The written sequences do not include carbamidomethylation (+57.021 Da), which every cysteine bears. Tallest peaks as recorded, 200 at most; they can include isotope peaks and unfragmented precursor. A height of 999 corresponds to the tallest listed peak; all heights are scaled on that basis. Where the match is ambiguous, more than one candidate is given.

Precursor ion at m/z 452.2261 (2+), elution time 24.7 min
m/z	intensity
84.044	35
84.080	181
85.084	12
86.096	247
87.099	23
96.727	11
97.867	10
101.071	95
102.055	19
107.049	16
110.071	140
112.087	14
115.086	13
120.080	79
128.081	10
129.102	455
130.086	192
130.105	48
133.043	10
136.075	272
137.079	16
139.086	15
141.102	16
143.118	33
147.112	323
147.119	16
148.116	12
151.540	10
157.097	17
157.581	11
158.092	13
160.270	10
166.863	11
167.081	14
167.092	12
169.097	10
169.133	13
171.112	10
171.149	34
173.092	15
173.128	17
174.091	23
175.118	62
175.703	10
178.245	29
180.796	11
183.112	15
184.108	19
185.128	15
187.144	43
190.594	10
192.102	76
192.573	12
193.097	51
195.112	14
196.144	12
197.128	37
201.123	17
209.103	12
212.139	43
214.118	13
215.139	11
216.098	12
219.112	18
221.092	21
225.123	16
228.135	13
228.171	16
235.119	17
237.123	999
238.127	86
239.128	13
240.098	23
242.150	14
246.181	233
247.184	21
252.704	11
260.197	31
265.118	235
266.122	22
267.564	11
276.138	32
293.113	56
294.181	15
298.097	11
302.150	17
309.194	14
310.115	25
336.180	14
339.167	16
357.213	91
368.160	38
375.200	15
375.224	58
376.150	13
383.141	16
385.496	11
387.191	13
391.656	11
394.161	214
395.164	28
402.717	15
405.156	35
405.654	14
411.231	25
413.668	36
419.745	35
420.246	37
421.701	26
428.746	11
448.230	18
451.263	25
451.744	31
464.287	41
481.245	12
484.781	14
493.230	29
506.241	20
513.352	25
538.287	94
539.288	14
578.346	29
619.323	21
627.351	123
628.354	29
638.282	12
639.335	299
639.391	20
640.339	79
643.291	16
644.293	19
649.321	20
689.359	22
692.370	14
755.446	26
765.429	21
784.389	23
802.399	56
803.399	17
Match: TYTYEVK
Confidence in the match: almost certain
Also possible: none found
Modified residues: none
Chemical formula: C42H62N8O14
Calculated monoisotopic mass: 902.4385 Da
Explained intensity: 61%
Cleavages seen: 6 of 6
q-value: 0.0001
Measured neutral mass: 902.438 Da
Order not fixed by the main ion series: none
Peak labels: y1 +K = 147.11, y2 +V = 246.18, y3 +E = 375.22, y4 +Y = 538.29, y5 +T = 639.34, y6 +Y = 802.40, b2 +TY = 265.12, y1-H2O = 129.10, y1-NH3 = 130.09, y2-H2O = 228.17, y3-H2O = 357.21, y6-H2O = 784.39, a2 = 237.12, internal YE = 293.11, internal TYE-H2O = 376.15, internal TYE = 394.16, internal TYEV = 493.23, Imm-E-H2O = 84.04, Imm-K-NH3 = 84.08, Imm-E = 102.06, Imm-Y = 136.08, Imm-K-NH3 M+1 = 85.08, y1-H2O M+1 = 130.11, Imm-Y M+1 = 137.08, y1 M+1 = 148.12, a2 M+1 = 238.13, a2 M+2 = 239.13, y2 M+1 = 247.18, b2 M+1 = 266.12, internal TYE M+1 = 395.16, y4 M+1 = 539.29, y5 M+1 = 640.34, y6 M+1 = 803.40
Looks chimeric with: M[+15.9949]KYGFIK (2+, m/z 451.74): y2 = 260.20, b2 = 276.14, y4 = 464.29, y5 = 627.35, b5 = 643.29, y6 = 755.45

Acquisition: The origin of the sample is Prevotella intermedia ATCC 25611 = DSM 20706. The sample: strain: ATCC 25611; medium: brain-heart infusion and tryptic soy broth with hemin, vitamin K and cysteine; time: 24 h growth. Proteins were proteolysed with trypsin. Note that the instrument was Orbitrap Fusion Lumos.